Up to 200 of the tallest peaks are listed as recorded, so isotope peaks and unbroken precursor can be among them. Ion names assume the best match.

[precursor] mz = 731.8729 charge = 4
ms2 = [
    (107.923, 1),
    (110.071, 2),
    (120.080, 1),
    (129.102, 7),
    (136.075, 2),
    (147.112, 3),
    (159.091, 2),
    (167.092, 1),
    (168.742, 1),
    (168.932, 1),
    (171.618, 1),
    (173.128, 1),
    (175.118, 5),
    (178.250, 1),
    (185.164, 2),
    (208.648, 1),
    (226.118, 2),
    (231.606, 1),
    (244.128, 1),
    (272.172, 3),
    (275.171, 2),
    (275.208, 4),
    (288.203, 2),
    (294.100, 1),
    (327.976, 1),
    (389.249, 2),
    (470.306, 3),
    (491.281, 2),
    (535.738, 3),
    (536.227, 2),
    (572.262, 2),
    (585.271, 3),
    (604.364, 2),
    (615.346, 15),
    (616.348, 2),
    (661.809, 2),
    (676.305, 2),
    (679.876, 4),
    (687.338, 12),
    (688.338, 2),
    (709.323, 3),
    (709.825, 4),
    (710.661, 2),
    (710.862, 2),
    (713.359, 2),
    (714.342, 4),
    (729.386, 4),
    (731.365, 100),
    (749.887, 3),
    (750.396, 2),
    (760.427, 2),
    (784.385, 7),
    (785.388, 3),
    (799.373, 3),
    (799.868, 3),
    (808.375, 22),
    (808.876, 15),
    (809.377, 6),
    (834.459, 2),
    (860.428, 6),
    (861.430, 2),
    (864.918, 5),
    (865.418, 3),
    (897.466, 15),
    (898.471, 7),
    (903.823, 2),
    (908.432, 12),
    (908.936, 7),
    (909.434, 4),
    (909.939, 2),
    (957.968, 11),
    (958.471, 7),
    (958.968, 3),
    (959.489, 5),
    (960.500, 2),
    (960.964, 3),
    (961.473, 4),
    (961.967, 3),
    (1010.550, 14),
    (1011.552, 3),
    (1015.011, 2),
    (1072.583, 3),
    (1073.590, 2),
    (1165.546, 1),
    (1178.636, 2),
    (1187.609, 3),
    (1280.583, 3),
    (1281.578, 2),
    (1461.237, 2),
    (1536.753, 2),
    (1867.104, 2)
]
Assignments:
147.112 → y1
275.208 → y2
491.281 → y4
604.364 → y5
834.459 → y7
1165.546 → y10
1280.583 → y11
709.323 → y12^2
808.375 → y14^2
864.918 → y15^2
908.432 → y16^2
957.968 → y17^2
784.385 → b7
897.466 → b8
1010.550 → b9
129.102 → y1-18
799.373 → y14-18^2
1178.636 → b11-18
244.128 → int(DK)
110.071 → immonium H
709.825 → y12^2+i
785.388 → b7+i
799.868 → y14-18^2+i
808.876 → y14^2+i
809.377 → y14^2+2i
865.418 → y15^2+i
898.471 → b8+i
908.936 → y16^2+i
909.434 → y16^2+2i
909.939 → y16^2+3i
958.471 → y17^2+i
958.968 → y17^2+2i
1011.552 → b9+i
1281.578 → y11+i
Assignment: KPINDTDLLVSLPTHDDTDTEITDKK
Assignment confidence: 99%
Molecular formula: C125H206N32O48
Precursor mass error: -1.3 ppm
Protein: DNA 3'-5' helicase (PIOMA14_I_0270, A0A0S3UH12)
Location: 631-656
Precursor neutral mass: 2923.462 Da
Order taken from the database: K1-D7, P13-T14, D17-D19, T20-E21, T23-D24

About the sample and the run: Species sampled: Prevotella intermedia ATCC 25611 = DSM 20706. Experimental condition: strain: ATCC 25611. The sample was digested using trypsin. The mass spectrometer was Orbitrap Fusion Lumos.